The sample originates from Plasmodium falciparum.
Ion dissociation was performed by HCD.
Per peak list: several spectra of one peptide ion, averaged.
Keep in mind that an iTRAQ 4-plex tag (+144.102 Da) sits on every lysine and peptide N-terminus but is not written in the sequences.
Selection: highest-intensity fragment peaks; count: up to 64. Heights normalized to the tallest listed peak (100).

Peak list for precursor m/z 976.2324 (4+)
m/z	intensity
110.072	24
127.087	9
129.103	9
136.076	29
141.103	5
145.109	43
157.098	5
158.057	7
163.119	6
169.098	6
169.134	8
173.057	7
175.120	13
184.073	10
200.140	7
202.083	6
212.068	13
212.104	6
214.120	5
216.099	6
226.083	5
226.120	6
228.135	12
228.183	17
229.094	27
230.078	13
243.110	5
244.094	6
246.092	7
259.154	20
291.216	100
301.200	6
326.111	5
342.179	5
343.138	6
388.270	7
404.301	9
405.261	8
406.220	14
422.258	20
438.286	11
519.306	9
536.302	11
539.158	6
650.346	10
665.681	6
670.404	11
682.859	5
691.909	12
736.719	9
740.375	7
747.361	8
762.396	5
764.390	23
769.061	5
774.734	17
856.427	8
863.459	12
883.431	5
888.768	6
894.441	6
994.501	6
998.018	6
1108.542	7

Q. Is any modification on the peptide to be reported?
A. No, nothing to report.

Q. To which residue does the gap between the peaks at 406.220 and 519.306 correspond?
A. Difference 113.086, in line with leucine or isoleucine (L/I) (residue mass 113.084).

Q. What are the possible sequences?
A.
1. NFINETNKDDKENVNNMNNLNMVNNNMK - secure

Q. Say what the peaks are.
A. 145.109 intact tag | 200.140 IN-CO internal | 214.120 NV internal | 216.099 TN internal | 226.083 NE-H2O internal | 228.135 IN internal | 229.094 NN internal | 244.094 NE internal | 246.092 NM internal | 259.154 b1 | 291.216 y1 | 342.179 NNL internal | 343.138 NNN internal | 406.220 b2 | 422.258 y2 | 519.306 b3 | 536.302 y3 | 650.346 y4 | 665.681 b13+++ | 682.859 b9++ | 736.719 b15+++ | 740.375 b10++ | 747.361 y5-NH3 | 762.396 b5 | 764.390 y5 | 774.734 b16+++ | 856.427 b18+++ | 894.441 b19+++ | 994.501 y7 | 998.018 b13++ | 1108.542 y8

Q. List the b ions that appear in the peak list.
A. b1, b2, b3, b5, b9, b10, b13, b15, b16, b18 and b19.

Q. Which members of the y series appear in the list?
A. y1, y2, y3, y4, y5, y7 and y8.